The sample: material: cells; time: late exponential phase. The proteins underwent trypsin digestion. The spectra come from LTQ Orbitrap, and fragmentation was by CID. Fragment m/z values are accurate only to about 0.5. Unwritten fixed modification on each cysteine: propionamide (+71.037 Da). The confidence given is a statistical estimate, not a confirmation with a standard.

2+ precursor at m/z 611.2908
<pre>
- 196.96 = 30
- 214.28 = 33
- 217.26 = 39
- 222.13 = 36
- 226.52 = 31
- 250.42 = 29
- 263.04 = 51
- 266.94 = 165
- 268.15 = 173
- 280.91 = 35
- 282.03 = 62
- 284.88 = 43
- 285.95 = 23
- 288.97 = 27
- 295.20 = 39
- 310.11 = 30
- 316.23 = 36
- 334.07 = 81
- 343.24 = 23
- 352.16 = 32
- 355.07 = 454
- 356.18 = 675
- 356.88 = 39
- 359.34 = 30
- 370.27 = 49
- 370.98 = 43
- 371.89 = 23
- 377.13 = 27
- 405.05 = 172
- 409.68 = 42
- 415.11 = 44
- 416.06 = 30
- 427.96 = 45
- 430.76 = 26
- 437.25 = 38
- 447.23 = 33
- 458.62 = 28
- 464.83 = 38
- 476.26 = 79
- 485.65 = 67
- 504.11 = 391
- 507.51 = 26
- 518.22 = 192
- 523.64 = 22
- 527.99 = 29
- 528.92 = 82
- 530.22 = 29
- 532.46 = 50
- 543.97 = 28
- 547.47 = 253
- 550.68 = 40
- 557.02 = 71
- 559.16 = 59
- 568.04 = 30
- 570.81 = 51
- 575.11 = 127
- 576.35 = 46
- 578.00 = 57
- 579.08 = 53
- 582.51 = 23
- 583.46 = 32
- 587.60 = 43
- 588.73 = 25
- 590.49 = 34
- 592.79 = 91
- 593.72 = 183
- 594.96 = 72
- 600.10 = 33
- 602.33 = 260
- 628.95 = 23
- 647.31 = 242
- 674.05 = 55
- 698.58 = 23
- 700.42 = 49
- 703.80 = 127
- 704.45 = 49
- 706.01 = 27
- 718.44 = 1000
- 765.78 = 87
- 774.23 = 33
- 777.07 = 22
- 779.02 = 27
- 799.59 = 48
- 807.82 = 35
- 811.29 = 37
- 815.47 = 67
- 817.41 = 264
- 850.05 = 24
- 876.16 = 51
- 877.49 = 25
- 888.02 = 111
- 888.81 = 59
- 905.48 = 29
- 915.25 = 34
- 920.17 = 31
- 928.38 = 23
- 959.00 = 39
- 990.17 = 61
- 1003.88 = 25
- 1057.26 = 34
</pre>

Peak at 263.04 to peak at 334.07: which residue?
Taking the difference yields 71.03, in agreement with alanine (A), residue mass 71.04.

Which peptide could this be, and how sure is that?
FDAAVAEGDQAK
Probability: 99%

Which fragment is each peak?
{"y7": 718.44, "b5": 504.11, "y8": 817.41, "precursor-H2O++": 602.33, "y6": 647.31, "y5": 518.22, "b4": 405.05, "b6": 575.11, "y11-H2O++": 528.92, "b3": 334.07, "a5": 476.26, "b2": 263.04, "a4": 377.13}

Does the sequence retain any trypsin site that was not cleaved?
None present.

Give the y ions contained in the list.
y5, y6, y7 and y8.

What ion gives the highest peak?
The peak at m/z 718.44 is y7: the last 7 residues (AEGDQAK), charge 1+.